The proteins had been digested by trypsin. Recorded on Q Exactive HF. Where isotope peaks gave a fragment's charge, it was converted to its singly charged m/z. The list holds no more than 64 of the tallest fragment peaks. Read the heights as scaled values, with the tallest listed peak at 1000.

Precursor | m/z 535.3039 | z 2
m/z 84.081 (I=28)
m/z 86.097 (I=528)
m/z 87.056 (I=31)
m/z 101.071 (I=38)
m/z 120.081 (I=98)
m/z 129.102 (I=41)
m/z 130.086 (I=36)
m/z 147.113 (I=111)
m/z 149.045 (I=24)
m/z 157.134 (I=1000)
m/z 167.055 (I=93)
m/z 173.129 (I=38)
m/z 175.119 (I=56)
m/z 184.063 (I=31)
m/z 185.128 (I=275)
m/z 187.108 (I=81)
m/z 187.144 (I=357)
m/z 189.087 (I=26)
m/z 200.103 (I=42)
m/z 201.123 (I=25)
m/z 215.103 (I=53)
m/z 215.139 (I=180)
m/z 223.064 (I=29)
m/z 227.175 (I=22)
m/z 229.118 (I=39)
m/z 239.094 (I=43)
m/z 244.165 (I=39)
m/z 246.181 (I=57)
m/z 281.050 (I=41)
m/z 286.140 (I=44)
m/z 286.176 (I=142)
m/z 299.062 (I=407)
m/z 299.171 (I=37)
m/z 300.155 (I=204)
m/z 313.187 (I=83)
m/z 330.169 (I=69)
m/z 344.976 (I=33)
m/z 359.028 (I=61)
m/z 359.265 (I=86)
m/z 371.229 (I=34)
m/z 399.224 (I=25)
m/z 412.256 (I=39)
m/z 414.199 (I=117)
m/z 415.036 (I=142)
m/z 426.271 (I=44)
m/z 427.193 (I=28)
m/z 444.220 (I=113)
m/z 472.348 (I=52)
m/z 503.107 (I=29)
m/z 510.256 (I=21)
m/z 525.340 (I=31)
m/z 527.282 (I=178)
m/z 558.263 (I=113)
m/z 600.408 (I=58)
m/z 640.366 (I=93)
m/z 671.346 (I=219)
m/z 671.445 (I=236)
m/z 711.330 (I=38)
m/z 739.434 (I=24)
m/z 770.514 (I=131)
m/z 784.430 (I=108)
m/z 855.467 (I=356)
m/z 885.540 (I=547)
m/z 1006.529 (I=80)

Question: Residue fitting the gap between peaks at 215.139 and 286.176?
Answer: For a gap of 71.037, the match is alanine (A), with residue mass 71.037.

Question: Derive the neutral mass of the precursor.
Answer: By the relation M = (m/z − 1.00728) × 2, M is 1068.593 Da.

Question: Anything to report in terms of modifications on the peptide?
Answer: None.

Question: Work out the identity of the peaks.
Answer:
| m/z | ion |
|---|---|
| 175.119 | y1 |
| 444.220 | y4 |
| 558.263 | y5 |
| 671.346 | y6 |
| 784.430 | y7 |
| 855.467 | y8 |
| 215.139 | b2 |
| 286.176 | b3 |
| 427.193 | y4-NH3 |
| 187.144 | a2 |
| 412.256 | int(AILN) |
| 86.097 | imm L/I |
| 87.056 | imm N |

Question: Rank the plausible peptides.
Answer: TLAILNPGDR [99%]

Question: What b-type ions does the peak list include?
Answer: b2 and b3.

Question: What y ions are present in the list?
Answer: y1, y4, y5, y6, y7 and y8.